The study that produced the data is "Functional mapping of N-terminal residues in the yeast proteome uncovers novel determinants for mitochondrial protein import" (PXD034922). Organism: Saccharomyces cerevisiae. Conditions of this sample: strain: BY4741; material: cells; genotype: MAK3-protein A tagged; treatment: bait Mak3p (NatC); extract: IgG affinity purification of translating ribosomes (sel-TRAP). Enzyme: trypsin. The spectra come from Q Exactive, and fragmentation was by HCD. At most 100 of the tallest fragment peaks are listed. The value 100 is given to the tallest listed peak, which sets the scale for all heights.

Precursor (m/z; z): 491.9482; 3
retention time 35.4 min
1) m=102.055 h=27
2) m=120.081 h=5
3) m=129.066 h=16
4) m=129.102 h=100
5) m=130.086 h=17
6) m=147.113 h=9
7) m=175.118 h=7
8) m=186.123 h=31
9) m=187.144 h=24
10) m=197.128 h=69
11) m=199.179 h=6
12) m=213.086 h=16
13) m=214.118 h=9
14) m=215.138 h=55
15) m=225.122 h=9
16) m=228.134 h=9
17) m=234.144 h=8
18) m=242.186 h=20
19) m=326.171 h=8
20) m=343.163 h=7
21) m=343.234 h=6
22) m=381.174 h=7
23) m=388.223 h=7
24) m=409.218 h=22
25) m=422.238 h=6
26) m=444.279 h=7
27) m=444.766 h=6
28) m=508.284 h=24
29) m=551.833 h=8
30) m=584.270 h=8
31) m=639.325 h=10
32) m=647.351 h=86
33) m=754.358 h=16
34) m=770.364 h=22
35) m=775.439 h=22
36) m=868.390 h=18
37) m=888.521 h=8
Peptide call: EIETIIKPQFQK
Est. probability: 99%
Modifications: none; Elemental formula: C68H112N16O20; Calculated monoisotopic mass: 1472.8239 Da; Precursor error: -0.8 ppm; Bond coverage: 6 of 11; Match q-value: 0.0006; Neutral mass: 1472.823 Da; Residues whose order the peaks leave open: E1-E3, T4-I5, P8-Q9, F10-Q11
Ion assignments: {"129.102": "y_1-18", "647.351": "y_5", "215.138": "a_2", "102.055": "a_1", "775.439": "y_6", "130.086": "y_1-17", "147.113": "y_1", "225.122": "b_2-18", "888.521": "y_7", "551.833": "y_9(2+)", "388.223": "y_6(2+)", "444.766": "y_7(2+)", "422.238": "y_3", "120.081": "immonium F"}